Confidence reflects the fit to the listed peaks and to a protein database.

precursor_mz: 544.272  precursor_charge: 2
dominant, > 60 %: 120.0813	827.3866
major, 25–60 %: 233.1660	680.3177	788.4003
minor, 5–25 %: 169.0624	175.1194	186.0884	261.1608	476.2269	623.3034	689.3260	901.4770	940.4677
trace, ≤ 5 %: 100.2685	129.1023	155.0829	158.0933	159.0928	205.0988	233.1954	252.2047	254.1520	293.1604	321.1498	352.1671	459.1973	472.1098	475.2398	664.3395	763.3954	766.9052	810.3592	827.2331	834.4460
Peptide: FLFGFWDR [99%]
Mods: none
Bonds covered: 5 of 7
Source protein: TIGR00269 family protein (SAMN02745219_02461, A0A1M6IZD4)
Protein positions: 253-260
Fragment annotation:
120.0813,imm F
158.0933,y1-NH3
159.0928,imm W
175.1194,y1
205.0988,internal FG
233.1660,a2
261.1608,b2
352.1671,internal FGF
459.1973,y3-NH3
476.2269,y3
680.3177,y5
810.3592,y6-NH3
827.3866,y6
940.4677,y7

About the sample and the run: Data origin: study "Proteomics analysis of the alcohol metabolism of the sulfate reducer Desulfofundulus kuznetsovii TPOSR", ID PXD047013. This one is from Desulfofundulus sp. TPOSR. Recorded for this sample: strain: TPOSR (DSM 110707); genome: GCF_011393055.1; material: cells; treatment: lactate (20 mM) as electron donor; time: mid-exponential phase. Peptides were produced with trypsin as the protease. Acquisition details: instrument Orbitrap Exploris 480, fragmentation HCD.